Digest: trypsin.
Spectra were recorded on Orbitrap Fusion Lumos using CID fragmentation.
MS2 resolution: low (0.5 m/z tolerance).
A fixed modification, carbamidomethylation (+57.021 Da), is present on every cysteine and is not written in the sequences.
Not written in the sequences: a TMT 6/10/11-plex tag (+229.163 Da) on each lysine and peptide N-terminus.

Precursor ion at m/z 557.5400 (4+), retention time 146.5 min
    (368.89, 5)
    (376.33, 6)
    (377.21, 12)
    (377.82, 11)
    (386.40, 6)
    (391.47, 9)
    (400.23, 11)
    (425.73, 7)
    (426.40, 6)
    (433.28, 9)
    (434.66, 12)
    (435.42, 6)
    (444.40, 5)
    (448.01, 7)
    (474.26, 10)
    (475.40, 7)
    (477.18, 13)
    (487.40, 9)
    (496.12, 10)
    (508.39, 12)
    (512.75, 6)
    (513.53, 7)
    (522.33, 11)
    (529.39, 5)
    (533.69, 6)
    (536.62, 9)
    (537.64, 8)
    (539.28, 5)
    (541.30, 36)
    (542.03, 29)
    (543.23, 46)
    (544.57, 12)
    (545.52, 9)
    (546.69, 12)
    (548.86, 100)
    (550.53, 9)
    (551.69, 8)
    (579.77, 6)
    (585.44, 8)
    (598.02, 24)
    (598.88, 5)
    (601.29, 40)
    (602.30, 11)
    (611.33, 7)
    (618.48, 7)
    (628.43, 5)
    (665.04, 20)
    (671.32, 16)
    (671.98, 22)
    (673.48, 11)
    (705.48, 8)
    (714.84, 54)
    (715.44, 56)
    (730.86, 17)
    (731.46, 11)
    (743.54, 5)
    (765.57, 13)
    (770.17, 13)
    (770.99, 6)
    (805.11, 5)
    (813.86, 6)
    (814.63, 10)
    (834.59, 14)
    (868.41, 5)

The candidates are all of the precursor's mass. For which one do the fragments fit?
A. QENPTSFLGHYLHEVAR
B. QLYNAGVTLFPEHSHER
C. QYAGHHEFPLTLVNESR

Which one? A, QENPTSFLGHYLHEVAR.

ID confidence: 99%
Ions assigned: 474.26 -> y4, 477.18 -> y12^3+, 487.40 -> b2, 512.75 -> y8^2+, 541.30 -> y9^2+, 543.23 -> y14^3+, 598.02 -> y10^2+, 601.29 -> b3, 611.33 -> y5, 671.32 -> y11^2+ or b10^2+, 714.84 -> y12^2+, 765.57 -> y13^2+